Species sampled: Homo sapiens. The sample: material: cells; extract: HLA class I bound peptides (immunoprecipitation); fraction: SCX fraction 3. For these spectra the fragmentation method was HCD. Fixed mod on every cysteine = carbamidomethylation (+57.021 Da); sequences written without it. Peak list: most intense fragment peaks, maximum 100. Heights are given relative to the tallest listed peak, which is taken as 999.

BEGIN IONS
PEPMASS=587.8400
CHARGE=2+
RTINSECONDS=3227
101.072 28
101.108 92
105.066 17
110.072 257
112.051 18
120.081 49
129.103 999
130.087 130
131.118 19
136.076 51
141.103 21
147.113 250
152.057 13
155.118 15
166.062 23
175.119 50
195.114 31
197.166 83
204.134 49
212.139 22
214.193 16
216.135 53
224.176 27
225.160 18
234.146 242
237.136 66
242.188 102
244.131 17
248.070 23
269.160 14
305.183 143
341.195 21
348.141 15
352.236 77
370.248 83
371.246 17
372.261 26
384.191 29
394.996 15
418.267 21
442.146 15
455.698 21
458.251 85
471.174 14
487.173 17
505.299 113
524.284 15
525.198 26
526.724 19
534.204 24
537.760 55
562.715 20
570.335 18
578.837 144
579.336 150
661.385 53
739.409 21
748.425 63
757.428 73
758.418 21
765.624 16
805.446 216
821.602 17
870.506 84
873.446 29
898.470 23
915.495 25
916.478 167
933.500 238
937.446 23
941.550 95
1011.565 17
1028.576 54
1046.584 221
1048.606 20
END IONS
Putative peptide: KLQGSGVSLASK (highly likely)
Intensity explained: 76%
Observed mass: 1173.665 Da
Order not fixed by the main ion series: G6-V7
Assigned peaks: 101.072 = Q immonium | 101.108 = a1 | 129.103 = y1-H2O | 130.087 = y1-NH3 | 147.113 = y1 | 214.193 = a2 | 216.135 = y2-H2O | 224.176 = b2-H2O | 225.160 = b2-NH3 | 234.146 = y2 | 242.188 = b2 | 244.131 = internal SGV | 305.183 = y3 | 352.236 = b3-H2O | 370.248 = b3 | 418.267 = y4 | 458.251 = y10-H2O(2+) | 505.299 = y5 | 578.837 = precursor-H2O(2+) | 579.336 = precursor-NH3(2+) | 661.385 = y7 | 739.409 = b8-H2O | 748.425 = y8 | 757.428 = b8 | 805.446 = y9 | 870.506 = b9 | 915.495 = y10-H2O | 916.478 = y10-NH3 | 933.500 = y10 | 941.550 = b10 | 1011.565 = b11-NH3 | 1028.576 = b11 | 1046.584 = y11